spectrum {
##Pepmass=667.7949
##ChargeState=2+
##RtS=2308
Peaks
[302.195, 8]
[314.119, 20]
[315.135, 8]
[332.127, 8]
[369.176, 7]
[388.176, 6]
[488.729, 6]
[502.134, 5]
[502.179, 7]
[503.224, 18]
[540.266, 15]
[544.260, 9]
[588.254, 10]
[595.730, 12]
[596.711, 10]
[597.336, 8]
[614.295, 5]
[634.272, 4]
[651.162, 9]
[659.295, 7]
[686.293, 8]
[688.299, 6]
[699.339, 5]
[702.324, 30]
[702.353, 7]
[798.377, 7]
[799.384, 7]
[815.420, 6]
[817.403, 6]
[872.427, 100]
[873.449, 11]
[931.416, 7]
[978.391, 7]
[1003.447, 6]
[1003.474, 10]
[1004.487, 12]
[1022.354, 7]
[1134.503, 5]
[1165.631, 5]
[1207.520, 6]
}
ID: EAMMGLAQLY(ph)K (50%) / EAMMGLAQIY(ph)K (50%)
Neutral mass: 1333.575 Da
Explained peaks for the leading candidate:
314.119: b3-H2O+
332.127: b3+
502.179: b5-H2O+
503.224: y3+
659.295: p-NH3++
686.293: b7-H2O+
702.324: y5+
798.377: y6-NH3+
815.420: y6+
872.427: y7+
1003.474: y8+
1134.503: y9+

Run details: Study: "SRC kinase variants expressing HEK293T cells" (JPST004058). The sample was obtained from Homo sapiens. Sample conditions: strain: HEK293T; material: cell lysate; extract: TiO2 phosphopeptide enrichment. Digestion was done with trypsin.